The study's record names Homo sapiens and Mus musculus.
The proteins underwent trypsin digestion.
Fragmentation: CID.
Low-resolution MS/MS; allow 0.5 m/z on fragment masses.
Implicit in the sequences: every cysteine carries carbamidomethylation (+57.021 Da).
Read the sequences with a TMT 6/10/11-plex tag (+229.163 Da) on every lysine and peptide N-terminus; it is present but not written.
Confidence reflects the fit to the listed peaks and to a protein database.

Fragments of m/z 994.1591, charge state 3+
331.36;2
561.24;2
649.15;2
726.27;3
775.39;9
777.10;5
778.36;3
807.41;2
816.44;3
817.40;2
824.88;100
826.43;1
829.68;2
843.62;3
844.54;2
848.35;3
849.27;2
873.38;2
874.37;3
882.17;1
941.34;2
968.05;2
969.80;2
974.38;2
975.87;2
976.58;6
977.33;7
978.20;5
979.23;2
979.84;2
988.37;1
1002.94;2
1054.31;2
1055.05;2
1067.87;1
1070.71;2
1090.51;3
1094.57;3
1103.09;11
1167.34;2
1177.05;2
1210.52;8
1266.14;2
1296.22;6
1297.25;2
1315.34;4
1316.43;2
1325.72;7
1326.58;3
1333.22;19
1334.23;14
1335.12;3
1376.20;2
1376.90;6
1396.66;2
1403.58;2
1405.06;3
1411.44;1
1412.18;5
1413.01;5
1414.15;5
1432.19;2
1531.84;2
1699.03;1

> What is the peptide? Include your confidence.
1) TTESEAEGPSDVPRPGPAVAGPLNSCR [99%]

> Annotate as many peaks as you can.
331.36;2 ?
561.24;2 b_3+
649.15;2 ?
726.27;3 y_14++
775.39;9 y_15++
777.10;5 b_5+
778.36;3 y_23+++
807.41;2 y_24+++
816.44;3 ?
817.40;2 ?
824.88;100 y_16++
826.43;1 ?
829.68;2 ?
843.62;3 ?
844.54;2 ?
848.35;3 b_6+
849.27;2 b_6+ 13C
873.38;2 ?
874.37;3 y_8+
882.17;1 ?
941.34;2 ?
968.05;2 ?
969.80;2 ?
974.38;2 y_19++
975.87;2 ?
976.58;6 ?
977.33;7 b_7+
978.20;5 ?
979.23;2 ?
979.84;2 ?
988.37;1 ?
1002.94;2 ?
1054.31;2 ?
1055.05;2 ?
1067.87;1 ?
1070.71;2 ?
1090.51;3 ?
1094.57;3 ?
1103.09;11 ?
1167.34;2 ?
1177.05;2 ?
1210.52;8 y_24++
1266.14;2 ?
1296.22;6 ?
1297.25;2 ?
1315.34;4 b_11-H2O+
1316.43;2 b_11-H2O+ 13C
1325.72;7 y_26++
1326.58;3 ?
1333.22;19 b_11+
1334.23;14 b_11+ 13C
1335.12;3 ?
1376.20;2 ?
1376.90;6 ?
1396.66;2 ?
1403.58;2 ?
1405.06;3 ?
1411.44;1 ?
1412.18;5 ?
1413.01;5 ?
1414.15;5 ?
1432.19;2 ?
1531.84;2 ?
1699.03;1 ?

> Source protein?
F-box only protein 41 (Fbxo41, Q6NS60, Mus musculus), residues 491 to 517.

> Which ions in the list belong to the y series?
y8, y14, y15, y16, y19, y23, y24 and y26.